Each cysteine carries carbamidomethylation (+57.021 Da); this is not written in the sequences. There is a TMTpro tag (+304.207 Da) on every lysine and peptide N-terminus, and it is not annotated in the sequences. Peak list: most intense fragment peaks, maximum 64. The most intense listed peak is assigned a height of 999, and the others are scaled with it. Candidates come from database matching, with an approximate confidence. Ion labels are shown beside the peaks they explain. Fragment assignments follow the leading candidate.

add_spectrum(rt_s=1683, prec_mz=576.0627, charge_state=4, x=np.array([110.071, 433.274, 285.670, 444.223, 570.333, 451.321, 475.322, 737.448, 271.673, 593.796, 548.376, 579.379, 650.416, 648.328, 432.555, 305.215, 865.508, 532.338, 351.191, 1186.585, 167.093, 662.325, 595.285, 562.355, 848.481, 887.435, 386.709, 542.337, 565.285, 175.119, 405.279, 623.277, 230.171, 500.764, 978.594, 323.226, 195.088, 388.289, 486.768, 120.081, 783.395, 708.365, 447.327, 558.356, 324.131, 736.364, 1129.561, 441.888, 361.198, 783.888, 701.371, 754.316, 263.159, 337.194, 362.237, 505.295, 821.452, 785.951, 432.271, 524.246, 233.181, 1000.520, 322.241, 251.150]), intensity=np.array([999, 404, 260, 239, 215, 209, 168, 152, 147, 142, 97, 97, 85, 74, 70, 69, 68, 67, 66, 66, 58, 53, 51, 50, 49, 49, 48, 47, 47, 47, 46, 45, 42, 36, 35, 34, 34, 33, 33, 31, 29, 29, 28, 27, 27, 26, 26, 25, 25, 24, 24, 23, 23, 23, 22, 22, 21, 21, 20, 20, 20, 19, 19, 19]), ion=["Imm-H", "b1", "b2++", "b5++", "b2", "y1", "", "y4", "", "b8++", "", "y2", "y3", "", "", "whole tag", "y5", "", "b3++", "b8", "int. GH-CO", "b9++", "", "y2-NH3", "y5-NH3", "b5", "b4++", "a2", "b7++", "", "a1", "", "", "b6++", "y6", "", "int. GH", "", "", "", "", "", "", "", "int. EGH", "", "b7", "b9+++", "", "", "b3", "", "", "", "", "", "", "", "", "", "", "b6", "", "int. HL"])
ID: QHMADLEGHLQSAQK, probability 99%
Modified residues: only the fixed ones
Precursor mass error: +1.1 ppm
Organism: Homo sapiens
Precursor neutral mass: 2300.222 Da
Order not shown by the fragments: none

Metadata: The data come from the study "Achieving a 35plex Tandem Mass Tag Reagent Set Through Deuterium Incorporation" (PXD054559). The biological source of the sample is Homo sapiens. Recorded for this sample: material: cells. Protein cleavage by trypsin. Fragmentation mode: HCD.